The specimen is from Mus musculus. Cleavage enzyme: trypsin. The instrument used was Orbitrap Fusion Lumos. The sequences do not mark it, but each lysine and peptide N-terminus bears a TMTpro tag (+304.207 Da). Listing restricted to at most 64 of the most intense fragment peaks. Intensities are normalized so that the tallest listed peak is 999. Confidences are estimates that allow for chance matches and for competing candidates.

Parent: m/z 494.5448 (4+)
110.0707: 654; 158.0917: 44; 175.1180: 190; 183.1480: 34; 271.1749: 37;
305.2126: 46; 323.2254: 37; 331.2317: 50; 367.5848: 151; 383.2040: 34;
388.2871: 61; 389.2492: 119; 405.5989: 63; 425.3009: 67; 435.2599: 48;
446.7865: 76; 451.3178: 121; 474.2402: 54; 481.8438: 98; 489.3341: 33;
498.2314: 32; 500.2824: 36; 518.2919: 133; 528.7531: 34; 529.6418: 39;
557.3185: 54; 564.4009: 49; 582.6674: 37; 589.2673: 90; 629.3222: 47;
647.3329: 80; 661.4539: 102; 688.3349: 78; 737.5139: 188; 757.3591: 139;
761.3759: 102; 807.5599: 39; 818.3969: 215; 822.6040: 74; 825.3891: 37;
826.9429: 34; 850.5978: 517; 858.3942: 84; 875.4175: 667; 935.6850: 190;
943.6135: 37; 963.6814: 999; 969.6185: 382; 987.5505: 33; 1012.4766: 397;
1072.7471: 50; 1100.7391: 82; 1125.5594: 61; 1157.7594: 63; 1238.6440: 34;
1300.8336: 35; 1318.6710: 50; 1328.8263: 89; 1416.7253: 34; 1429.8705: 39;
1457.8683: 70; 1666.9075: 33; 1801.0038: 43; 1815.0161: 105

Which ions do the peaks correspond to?
175.1180 is y1 +R; 389.2492 is y3 +TL; 518.2919 is y4 +E; 647.3329 is y5 +E; 761.3759 is y6 +N; 818.3969 is y7 +G; 875.4175 is y8 +G; 1012.4766 is y9 +H; 1125.5594 is y10 +I; 1238.6440 is y11 +L; 737.5139 is b1 +K; 850.5978 is b2 +L; 963.6814 is b3 +I; 1100.7391 is b4 +H; 367.5848 is b4+++; 1157.7594 is b5 +G; 405.5989 is b6+++ +G; 1328.8263 is b7 +N; 1457.8683 is b8 +E; 529.6418 is b9+++ +E; 158.0917 is y1-NH3; 271.1749 is y2-NH3; 500.2824 is y4-H2O; 629.3222 is y5-H2O; 858.3942 is y8-NH3; 498.2314 is y9-NH3++; 822.6040 is a2; 935.6850 is a3; 1072.7471 is a4; 1300.8336 is a7; 1429.8705 is a8; 110.0707 is imm(H); 305.2126 is whole tag

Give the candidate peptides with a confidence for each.
KLIHGGNEETLR (0.99)

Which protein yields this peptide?
Carnitine O-palmitoyltransferase 2, mitochondrial (Cpt2, P52825), residues 305 to 316.

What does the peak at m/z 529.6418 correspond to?
The ion b9+++ accounts for m/z 529.6418: the first 9 residues (KLIHGGNEE), charge 3+.

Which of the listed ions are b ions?
b1, b2, b3, b4, b5, b6, b7, b8 and b9.